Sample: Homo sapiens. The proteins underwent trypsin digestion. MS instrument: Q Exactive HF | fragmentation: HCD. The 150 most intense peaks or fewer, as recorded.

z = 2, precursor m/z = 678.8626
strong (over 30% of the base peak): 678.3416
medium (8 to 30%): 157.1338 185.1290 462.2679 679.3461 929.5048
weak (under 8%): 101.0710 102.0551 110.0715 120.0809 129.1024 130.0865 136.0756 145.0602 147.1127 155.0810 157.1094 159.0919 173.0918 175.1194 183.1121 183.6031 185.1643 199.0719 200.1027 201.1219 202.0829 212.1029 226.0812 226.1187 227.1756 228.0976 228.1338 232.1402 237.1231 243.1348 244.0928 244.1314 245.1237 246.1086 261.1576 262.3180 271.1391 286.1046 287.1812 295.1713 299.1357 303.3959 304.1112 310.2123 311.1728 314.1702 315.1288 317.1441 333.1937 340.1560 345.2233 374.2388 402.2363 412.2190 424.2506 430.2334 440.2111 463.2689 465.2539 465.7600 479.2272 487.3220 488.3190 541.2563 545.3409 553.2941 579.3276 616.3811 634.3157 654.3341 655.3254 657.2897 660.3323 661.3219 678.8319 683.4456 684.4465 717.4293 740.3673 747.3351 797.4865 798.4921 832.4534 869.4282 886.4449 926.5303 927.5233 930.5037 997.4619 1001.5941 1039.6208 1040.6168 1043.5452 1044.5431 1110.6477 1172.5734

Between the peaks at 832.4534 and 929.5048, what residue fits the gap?
The residue mass of proline (P) is 97.0528, which matches the gap of 97.0514.

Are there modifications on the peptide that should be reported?
No, nothing to report.

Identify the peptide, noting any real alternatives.
ALENPDTASLLGR (confidence 99%)

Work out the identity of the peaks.
ion	m/z
immonium E	102.0551
y1-H2O	157.1094
a2	157.1338
y1	175.1194
b2	185.1290
y2	232.1402
b3	314.1702
y3	345.2233
y9^2+	465.2539
y9^2+ isotope	465.7600
y5	545.3409
y6	616.3811
y7	717.4293
y8	832.4534
y9	929.5048
y9 isotope	930.5037
y10	1043.5452
y10 isotope	1044.5431
y11	1172.5734

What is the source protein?
Tyrosine-protein phosphatase non-receptor type 23 (PTPN23, Q9H3S7), residues 220 to 232.